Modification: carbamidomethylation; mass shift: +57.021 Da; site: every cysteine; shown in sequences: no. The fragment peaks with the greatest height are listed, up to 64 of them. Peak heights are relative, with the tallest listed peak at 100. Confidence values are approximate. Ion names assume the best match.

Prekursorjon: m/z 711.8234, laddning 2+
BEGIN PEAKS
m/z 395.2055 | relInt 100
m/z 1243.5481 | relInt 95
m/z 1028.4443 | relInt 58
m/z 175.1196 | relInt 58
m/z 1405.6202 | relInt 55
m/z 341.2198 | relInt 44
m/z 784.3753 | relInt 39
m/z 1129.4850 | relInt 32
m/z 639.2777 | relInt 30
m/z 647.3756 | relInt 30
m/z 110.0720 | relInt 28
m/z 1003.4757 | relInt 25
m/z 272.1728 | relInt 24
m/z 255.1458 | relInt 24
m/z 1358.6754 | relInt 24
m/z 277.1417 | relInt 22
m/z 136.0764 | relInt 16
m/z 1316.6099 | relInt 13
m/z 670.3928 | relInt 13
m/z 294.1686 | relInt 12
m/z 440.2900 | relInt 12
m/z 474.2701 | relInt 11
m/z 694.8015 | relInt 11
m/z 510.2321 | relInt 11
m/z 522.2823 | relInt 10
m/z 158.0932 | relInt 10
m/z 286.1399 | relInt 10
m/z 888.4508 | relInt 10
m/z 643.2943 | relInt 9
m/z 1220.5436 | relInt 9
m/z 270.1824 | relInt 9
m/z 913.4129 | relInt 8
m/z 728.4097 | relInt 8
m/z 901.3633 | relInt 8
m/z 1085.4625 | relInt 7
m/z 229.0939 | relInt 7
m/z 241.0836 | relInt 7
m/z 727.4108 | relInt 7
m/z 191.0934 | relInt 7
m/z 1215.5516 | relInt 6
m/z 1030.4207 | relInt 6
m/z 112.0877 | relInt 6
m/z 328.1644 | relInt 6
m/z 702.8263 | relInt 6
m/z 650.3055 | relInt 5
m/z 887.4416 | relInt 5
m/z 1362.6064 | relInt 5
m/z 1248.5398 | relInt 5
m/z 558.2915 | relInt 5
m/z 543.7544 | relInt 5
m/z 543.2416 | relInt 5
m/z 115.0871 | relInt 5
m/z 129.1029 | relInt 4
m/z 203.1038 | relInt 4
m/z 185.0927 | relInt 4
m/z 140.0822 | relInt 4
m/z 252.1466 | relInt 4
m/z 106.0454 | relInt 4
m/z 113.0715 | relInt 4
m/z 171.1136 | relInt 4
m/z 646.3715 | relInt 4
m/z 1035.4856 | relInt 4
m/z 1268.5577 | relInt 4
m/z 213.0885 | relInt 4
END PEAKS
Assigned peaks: y1+ = 175.1196; y3+ = 395.2055; y4+ = 510.2321; y5+ = 639.2777; y7+ = 901.3633; y8+ = 1030.4207; y9+ = 1129.4850; y10++ = 643.2943; b2+ = 294.1686; b4+ = 522.2823; b6+ = 784.3753; b7+ = 913.4129; b8+ = 1028.4443; b9+ = 1085.4625; b9++ = 543.2416; b10+ = 1248.5398; y1-NH3+ = 158.0932; y10-NH3+ = 1268.5577; b2-NH3+ = 277.1417; a10+ = 1220.5436; p-H2O++ = 702.8263; immonium H = 110.0720; immonium R-NH3 = 112.0877; immonium Y = 136.0764
Call: HRVEFDEDGYR
Match probability: 99%
Not ruled out: none
Modifications: none
Monoisotopic mass: 1421.6324 Da
Share of listed intensity explained: 48%
Backbone bonds with an ion: 9 of 10
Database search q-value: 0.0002
Protein: N,N'-diacetyllegionaminic acid synthase (legI, A0ABY3Z0E1)
Location: 87-97
Species: Streptomyces rimosus
Order taken from the database: F5-D6

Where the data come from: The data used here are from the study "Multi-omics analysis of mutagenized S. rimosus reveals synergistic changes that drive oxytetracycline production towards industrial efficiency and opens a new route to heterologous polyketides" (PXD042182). The biological source of the sample is Streptomyces rimosus subsp. rimosus. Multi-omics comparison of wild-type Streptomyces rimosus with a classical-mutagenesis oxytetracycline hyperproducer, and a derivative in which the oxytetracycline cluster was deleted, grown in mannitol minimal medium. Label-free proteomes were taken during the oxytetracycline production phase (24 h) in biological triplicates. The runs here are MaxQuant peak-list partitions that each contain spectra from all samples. Experimental condition: material: cells. Enzymatic digestion was performed using trypsin. Run on Q Exactive HF. Processing: isotope clusters collapsed and converted to charge 1; other peaks left as measured.